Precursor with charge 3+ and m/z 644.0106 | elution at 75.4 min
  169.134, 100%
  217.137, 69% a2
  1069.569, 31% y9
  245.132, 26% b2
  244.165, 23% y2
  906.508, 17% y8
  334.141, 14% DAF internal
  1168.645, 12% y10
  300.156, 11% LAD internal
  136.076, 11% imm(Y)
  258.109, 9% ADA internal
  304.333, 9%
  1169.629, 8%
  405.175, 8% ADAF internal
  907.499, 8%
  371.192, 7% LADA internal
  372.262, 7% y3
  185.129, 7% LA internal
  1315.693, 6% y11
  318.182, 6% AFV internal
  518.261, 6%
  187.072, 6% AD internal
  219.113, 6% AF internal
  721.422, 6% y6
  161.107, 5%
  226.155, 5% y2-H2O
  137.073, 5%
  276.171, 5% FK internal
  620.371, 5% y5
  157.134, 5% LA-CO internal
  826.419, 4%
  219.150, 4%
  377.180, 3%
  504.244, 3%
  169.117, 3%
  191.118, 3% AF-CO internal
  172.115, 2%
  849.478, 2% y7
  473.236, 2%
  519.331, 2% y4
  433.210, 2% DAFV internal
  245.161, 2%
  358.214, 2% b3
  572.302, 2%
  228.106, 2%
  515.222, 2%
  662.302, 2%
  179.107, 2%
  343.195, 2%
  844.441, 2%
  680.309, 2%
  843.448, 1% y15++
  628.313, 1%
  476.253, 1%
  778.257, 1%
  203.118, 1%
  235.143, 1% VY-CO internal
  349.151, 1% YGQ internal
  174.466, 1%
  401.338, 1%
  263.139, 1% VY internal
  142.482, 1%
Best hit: LMLADAFVYGQTTFKPK
Match probability: 99%
Molecular formula: C91H140N20O24S | Precursor mass error: +1.5 ppm | Backbone bonds with an ion: 12 of 16 | Observed mass: 1929.010 Da | Stretches of unproven order: L1-M2, A4-A6, P16-K17

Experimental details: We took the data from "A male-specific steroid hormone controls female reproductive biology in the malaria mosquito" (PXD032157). Taxon: Anopheles gambiae str. PEST. Sample conditions: material: female atrium (lower reproductive tract); treatment: mated to unlabelled male; time: 24 hours post-mating; extract: pellet (insoluble fraction). Cleaved with trypsin. Mass spectrometer Q Exactive HF, fragmentation HCD.